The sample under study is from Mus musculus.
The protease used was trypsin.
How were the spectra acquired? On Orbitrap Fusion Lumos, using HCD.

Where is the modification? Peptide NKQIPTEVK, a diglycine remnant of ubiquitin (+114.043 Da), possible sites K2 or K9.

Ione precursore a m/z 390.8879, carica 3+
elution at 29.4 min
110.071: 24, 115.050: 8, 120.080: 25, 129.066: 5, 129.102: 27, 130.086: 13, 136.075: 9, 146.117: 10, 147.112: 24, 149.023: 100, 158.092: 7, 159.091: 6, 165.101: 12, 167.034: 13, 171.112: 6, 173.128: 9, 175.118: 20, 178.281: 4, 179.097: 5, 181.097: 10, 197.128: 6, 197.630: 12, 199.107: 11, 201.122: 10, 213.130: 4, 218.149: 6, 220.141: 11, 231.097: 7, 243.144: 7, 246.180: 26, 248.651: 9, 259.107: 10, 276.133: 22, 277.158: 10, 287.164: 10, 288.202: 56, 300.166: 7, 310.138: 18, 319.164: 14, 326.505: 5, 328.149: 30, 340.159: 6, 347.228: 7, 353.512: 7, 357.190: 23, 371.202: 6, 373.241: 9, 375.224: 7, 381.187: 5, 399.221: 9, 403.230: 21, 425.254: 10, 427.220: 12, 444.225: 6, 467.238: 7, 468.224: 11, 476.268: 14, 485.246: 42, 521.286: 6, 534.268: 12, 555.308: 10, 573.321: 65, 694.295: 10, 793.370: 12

The modified site is K2, giving NK(gg)QIPTEVK. The site that agrees with y2 at 246.180, b3 at 485.246 and y5 at 573.321 is K2 and not K9.

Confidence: secure, 99%
Annotation:
129.102 y1-H2O
130.086 y1-NH3
147.112 y1
179.097 b2(2+)
246.180 y2
287.164 y5(2+)
310.138 internal PTE-H2O
328.149 internal PTE
340.159 b2-NH3
357.190 b2
375.224 y3
399.221 y7-NH3(2+)
467.238 b3-H2O
468.224 b3-NH3
476.268 y4
485.246 b3
555.308 y5-H2O
573.321 y5